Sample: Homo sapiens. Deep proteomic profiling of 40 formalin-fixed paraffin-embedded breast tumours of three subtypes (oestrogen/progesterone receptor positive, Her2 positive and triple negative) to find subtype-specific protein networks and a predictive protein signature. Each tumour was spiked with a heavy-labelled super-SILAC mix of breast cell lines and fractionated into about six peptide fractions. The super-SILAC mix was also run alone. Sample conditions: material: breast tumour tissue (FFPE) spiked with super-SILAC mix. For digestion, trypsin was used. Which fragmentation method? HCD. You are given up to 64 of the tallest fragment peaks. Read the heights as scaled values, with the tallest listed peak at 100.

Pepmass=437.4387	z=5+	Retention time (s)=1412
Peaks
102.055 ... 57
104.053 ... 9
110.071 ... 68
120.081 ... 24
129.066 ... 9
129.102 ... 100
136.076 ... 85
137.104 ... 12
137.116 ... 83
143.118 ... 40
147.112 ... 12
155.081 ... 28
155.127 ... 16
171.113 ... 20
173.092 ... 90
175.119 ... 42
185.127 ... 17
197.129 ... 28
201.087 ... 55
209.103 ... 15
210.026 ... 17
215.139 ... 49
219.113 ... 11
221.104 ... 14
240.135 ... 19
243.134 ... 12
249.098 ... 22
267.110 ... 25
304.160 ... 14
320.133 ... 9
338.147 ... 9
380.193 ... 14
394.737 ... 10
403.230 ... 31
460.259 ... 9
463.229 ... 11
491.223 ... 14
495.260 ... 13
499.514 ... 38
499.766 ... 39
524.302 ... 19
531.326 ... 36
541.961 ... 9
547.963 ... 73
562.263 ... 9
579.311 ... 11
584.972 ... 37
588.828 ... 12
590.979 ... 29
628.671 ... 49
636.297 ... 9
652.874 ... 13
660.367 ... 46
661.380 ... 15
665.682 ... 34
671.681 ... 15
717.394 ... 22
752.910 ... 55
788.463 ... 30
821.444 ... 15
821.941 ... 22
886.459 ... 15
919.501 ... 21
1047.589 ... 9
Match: VAEIEHAEKEKMKEKVER [0.99]
Mods: none; Formula: C93H159N27O31S; Calculated monoisotopic mass: 2182.1416 Da; Precursor mass error: +7.1 ppm; Share of listed intensity explained: 45%; Taxon: Homo sapiens; Neutral mass: 2182.157 Da
What each peak is: y1 +R at 175.12, y2 +E at 304.16, y3 +V at 403.23, y4 +K at 531.33, y5 +E at 660.37, y6 +K at 788.46, y6++ at 394.74, y7 +M at 919.50, y7++ at 460.26, y8 +K at 1047.59, y8++ at 524.30, y9++ +E at 588.83, y10++ +K at 652.87, y11++ +E at 717.39, y12++ +A at 752.91, y13++ +H at 821.44, y13+++ at 547.96, y14+++ +E at 590.98, y15+++ +I at 628.67, y16+++ +E at 671.68, b2 +VA at 171.11, b9-H2O++ at 495.26, a2 at 143.12, internal-EHA-H2O at 320.13, internal-EHA at 338.15, internal-IEH at 380.19, immonium E at 102.06, immonium M at 104.05, immonium H at 110.07, y13++ iso1 at 821.94